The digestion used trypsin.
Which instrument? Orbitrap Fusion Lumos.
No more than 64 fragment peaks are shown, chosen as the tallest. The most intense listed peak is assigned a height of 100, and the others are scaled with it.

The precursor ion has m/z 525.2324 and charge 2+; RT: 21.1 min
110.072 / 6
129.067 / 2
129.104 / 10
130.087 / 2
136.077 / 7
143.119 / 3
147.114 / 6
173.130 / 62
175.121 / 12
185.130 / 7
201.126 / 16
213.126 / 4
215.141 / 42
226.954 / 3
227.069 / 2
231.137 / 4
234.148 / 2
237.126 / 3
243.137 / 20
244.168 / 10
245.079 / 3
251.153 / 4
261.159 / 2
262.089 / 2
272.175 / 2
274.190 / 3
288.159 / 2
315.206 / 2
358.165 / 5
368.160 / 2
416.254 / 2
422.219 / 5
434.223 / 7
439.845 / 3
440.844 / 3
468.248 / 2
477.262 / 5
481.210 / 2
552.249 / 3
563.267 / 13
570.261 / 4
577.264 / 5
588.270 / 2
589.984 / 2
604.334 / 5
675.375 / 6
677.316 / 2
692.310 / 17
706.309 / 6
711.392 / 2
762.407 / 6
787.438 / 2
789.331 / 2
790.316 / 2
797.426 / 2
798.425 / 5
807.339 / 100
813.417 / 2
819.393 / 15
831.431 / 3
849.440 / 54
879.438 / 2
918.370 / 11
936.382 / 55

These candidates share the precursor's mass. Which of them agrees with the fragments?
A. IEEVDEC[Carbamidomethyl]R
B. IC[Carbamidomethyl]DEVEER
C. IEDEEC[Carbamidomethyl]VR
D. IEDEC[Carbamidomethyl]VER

C

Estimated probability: 0.99
Assignments: y1 at 175.121, a2 at 215.141, internal ED-H2O at 227.069, b2 at 243.137, internal ED at 245.079, y2 at 274.190, b3 at 358.165, y3 at 434.223, y4 at 563.267, y5 at 692.310, y6-H2O at 789.331, y6-NH3 at 790.316, y6 at 807.339, y7-H2O at 918.370, y7 at 936.382